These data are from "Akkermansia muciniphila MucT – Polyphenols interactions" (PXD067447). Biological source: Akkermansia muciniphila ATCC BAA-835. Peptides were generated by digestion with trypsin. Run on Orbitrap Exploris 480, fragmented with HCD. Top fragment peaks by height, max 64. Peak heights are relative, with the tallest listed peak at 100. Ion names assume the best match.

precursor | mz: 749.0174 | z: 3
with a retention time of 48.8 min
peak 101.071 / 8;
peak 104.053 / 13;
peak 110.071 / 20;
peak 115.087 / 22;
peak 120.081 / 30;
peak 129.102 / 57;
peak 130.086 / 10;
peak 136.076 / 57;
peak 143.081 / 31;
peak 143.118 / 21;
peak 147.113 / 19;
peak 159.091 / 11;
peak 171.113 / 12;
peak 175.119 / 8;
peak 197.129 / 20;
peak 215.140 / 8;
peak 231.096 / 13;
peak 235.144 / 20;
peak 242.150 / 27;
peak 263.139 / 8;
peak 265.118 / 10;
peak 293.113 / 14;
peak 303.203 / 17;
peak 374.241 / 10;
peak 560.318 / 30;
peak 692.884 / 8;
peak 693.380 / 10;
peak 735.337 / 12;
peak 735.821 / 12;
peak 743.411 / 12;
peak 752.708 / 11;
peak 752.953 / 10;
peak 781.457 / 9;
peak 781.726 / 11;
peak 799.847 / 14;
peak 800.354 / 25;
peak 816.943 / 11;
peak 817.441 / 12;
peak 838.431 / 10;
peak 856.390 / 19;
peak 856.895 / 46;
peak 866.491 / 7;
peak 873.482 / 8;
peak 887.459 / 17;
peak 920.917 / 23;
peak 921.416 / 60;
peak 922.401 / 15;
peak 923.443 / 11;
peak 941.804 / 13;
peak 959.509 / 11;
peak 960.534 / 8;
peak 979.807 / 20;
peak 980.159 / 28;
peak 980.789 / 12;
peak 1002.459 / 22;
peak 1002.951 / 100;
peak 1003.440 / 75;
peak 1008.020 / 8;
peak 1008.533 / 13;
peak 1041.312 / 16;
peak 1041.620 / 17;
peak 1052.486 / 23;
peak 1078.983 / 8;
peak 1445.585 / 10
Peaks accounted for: 104.053 = Imm-M, 115.087 = a2, 129.102 = y1-H2O, 130.086 = y1-NH3, 136.076 = Imm-Y, 143.081 = b2, 147.113 = y1, 159.091 = Imm-W, 242.150 = b3, 303.203 = y3, 374.241 = y4, 560.318 = y5, 735.337 = y12(2+), 799.847 = y13(2+), 800.354 = y13(2+) M+1, 856.390 = y14(2+), 920.917 = y15(2+), 1002.459 = y16(2+), 1003.440 = b9-H2O, 1078.983 = y18-NH3(2+)
Putative peptide: AAVYELEC(pam)AMRMMDWAGVK - 0.65